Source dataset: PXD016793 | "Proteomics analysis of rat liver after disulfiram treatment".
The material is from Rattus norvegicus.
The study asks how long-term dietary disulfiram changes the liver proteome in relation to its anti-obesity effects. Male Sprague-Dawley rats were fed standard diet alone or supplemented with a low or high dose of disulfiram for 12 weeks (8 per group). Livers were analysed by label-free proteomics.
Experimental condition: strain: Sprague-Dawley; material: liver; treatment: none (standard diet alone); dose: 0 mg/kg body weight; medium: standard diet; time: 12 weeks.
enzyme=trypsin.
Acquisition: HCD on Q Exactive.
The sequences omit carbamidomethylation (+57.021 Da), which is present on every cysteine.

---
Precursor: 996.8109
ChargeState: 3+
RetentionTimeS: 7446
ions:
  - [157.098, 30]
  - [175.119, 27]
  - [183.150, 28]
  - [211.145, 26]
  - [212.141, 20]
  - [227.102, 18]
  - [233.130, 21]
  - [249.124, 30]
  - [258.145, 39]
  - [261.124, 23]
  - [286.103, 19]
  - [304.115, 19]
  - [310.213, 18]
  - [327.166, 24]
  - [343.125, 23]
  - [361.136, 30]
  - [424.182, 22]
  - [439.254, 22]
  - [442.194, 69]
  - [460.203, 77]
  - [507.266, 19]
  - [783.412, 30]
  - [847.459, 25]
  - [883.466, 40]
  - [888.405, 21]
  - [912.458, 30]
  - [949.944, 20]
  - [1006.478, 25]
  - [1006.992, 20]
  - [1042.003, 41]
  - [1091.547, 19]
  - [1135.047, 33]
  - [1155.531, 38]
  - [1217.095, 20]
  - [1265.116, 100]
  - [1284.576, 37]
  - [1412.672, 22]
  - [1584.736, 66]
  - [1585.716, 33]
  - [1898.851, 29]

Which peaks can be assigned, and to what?
157.098 b2, 175.119 y1, 233.130 int(PY-CO), 258.145 b3, 261.124 int(PY), 286.103 int(TSD-H2O), 304.115 int(TSD), 327.166 b4-H2O, 361.136 int(GTSD), 442.194 b5-H2O, 460.203 b5, 507.266 y4, 783.412 y6, 888.405 b9-H2O, 912.458 y7, 949.944 y16^2, 1006.478 y17^2, 1042.003 y18^2, 1091.547 y19^2, 1135.047 y20^2, 1155.531 y9, 1265.116 y22^2, 1284.576 y10, 1412.672 y11, 1584.736 y13, 1898.851 y16

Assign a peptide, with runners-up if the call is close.
VGTSDPYSVALSNIGDKENEEYLNFAR (prob. 99%)

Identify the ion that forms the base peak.
m/z 1265.116 represents y22^2, namely the last 22 residues (PYSVALSNIGDKENEEYLNFAR), charge 2+.

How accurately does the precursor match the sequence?
m/z calculated: 996.8122. Resulting error: -1.3 ppm.